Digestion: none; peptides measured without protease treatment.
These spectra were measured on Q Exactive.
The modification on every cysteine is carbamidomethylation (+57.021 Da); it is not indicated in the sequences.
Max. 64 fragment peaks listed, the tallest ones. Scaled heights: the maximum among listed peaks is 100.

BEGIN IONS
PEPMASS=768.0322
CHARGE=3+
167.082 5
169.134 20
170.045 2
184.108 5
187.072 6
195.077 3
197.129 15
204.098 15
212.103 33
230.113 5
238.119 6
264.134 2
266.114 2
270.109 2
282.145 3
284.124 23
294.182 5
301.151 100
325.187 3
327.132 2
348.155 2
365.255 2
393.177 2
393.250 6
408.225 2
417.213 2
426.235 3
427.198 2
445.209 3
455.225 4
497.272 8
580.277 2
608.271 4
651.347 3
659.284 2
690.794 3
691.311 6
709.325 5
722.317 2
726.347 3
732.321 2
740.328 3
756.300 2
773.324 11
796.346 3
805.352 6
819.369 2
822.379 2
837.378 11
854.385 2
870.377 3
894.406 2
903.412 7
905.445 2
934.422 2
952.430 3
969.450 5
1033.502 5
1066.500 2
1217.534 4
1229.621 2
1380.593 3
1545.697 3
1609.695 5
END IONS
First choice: GPDGKGM[Oxidation]NPPSYYTQPVPVPNA
ID confidence: firm, 99%
Modified residues: oxidation on M7; Monoisotopic mass: 2301.0736 Da; Precursor mass error: +0.5 ppm; Intensity explained: 81%; Bonds covered: 12 of 21; Protein match: Lipopolysaccharide-induced tumor necrosis factor-alpha factor homolog (Litaf, Q9JLJ0); Location: 50-71; Protein's organism: Mus musculus; Observed mass: 2301.075 Da
Peak assignments: [(301.151, "y3"), (212.103, "NP internal"), (284.124, "y3-NH3"), (169.134, "PV-CO internal"), (197.129, "PV internal"), (204.098, "y2"), (773.324, "b8"), (497.272, "y5"), (903.412, "b17 2+"), (805.352, "b15 2+"), (187.072, "y2-NH3"), (393.250, "PVPV internal"), (184.108, "NP-CO internal"), (230.113, "TQ internal"), (1609.695, "b15"), (294.182, "PVP internal"), (709.325, "b8-CH4SO"), (1217.534, "b12"), (608.271, "PPSYY internal"), (455.225, "b5"), (1545.697, "b15-CH4SO"), (796.346, "b15-H2O 2+"), (1380.593, "b13"), (445.209, "PPSY internal"), (870.377, "b9"), (325.187, "QPV internal"), (282.145, "PPS internal"), (740.328, "PSYYTQ internal"), (426.235, "TQPV internal"), (690.794, "b13 2+"), (270.109, "b3"), (348.155, "PSY internal"), (894.406, "b17-H2O 2+"), (393.177, "YTQ internal"), (408.225, "PVPN internal"), (659.284, "b7"), (732.321, "b14-H2O 2+"), (327.132, "b4"), (756.300, "b8-NH3"), (264.134, "PPS-H2O internal")]